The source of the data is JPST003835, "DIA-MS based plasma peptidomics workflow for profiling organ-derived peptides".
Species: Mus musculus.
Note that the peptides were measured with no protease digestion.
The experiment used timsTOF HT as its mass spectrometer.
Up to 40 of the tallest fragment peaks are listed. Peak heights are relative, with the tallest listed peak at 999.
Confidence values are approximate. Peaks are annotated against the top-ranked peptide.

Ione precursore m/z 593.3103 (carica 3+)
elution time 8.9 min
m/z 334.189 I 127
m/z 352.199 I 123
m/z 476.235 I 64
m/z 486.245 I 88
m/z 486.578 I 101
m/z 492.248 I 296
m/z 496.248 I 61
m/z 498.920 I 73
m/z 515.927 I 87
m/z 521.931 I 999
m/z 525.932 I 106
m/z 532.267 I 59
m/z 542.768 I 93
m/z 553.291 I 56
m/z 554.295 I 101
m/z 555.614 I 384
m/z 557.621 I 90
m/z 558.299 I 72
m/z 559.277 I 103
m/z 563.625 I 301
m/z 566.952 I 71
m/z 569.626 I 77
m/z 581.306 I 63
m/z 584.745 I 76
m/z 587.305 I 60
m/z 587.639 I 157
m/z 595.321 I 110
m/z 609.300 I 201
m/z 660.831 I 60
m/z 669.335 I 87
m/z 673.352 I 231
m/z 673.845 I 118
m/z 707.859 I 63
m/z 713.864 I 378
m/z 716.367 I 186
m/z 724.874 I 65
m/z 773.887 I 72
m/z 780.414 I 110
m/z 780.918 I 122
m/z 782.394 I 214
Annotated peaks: 476.235 = y4; 542.768 = y9^2; 713.864 = y13^2; 782.394 = y14^2; 521.931 = y14^3; 555.614 = y15^3; 352.199 = b3; 496.248 = b5; 595.321 = b6; 716.367 = b13^2; 780.414 = b14^2; 773.887 = y14-NH3^2; 334.189 = b3-H2O; 707.859 = b13-NH3^2; 587.305 = p-H2O^3; 587.639 = p-NH3^3; 780.918 = b14^2 iso1
Peptide: LTHGSVVSTRTYEKEA
Estimated confidence: confident
Could also be: none
Mods: none
Molecular formula: C76H124N22O27
Monoisotopic mass: 1776.9006 Da
Share of listed intensity explained: 56%
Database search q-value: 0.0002
From protein: Fatty acid-binding protein, heart (Fabp3, P11404)
Measured neutral mass: 1776.909 Da
Residues whose order the peaks leave open: G4-S5, S8-Y12, E15-A16